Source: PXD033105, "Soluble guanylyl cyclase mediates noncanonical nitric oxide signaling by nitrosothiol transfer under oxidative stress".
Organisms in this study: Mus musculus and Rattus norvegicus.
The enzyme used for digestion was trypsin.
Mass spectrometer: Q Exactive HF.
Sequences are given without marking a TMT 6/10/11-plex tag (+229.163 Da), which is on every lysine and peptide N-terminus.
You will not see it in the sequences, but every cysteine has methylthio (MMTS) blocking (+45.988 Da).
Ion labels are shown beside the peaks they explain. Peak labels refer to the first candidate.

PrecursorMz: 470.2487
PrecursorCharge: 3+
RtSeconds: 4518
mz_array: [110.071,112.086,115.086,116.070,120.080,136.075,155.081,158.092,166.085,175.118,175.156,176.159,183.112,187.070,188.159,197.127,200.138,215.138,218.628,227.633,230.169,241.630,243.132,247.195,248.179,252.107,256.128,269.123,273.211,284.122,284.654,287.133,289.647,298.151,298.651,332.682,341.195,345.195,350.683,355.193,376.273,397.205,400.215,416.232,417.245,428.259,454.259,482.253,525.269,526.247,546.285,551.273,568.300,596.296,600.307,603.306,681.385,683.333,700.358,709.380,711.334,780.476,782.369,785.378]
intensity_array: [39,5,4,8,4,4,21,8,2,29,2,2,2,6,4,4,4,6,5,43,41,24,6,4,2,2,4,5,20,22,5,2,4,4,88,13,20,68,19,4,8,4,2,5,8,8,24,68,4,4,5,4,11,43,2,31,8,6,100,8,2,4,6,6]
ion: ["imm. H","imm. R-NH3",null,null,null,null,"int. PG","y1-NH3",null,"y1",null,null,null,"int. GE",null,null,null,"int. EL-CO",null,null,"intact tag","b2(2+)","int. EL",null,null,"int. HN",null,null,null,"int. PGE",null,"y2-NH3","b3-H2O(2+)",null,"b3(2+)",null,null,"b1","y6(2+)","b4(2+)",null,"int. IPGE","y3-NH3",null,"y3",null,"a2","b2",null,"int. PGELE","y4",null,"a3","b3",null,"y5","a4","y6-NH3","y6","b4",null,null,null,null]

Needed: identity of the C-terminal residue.
R = arginine.

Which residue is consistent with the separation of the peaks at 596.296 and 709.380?
The distance between the peaks is 113.084, which fits the residue mass of leucine or isoleucine (L/I), 113.084.

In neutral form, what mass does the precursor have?
1407.724 Da [(m/z − 1.00728) × 3].

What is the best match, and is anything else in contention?
DHNIPGELER - 99%